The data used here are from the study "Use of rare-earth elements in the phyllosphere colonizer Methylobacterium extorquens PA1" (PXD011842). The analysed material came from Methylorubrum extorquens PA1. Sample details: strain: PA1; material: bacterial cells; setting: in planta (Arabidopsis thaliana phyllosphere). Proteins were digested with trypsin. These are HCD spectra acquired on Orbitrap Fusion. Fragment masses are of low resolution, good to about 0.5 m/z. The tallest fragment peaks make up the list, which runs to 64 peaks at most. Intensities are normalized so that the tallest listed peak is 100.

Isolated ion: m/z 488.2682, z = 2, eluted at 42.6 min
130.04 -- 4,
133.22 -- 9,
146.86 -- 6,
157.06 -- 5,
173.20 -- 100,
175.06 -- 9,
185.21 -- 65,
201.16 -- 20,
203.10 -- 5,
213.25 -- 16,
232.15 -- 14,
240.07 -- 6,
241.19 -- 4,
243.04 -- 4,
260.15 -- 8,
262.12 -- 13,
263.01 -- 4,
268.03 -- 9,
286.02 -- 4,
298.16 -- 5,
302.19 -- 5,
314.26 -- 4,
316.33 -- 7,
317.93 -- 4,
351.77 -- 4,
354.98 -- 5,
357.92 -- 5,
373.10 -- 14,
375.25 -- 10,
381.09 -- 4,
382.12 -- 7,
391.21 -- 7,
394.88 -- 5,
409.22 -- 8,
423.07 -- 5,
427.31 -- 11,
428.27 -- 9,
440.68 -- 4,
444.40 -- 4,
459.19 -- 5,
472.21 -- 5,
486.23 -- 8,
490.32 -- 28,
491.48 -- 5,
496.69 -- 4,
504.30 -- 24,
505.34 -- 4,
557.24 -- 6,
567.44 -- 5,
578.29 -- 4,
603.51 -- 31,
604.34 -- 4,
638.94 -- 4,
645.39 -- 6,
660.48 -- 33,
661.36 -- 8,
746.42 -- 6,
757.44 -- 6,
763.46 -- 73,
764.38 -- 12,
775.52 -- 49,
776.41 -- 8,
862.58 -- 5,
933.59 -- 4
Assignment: LVC[Carbamidomethyl]VELSR
Estimated confidence: confident, 99%
Next best: none in contention
PTMs: carbamidomethylation on C3 | Precursor error: -0.1 ppm | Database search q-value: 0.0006 | Observed mass: 974.522 Da
Peaks accounted for: y(1) +R at 175.06 | y(2) +S at 262.12 | y(3) +L at 375.25 | y(4) +E at 504.30 | y(5) +V at 603.51 | y(6) +C[Carbamidomethyl] at 763.46 | y(7) +V at 862.58 | b(2) +LV at 213.25 | b(3) +C[Carbamidomethyl] at 373.10 | b(4) +V at 472.21 | y(1)-H2O at 157.06 | y(4)-H2O at 486.23 | y(6)-NH3 at 746.42 | a(2) at 185.21 | y(4) isotope at 505.34 | y(5) isotope at 604.34 | y(6) isotope at 764.38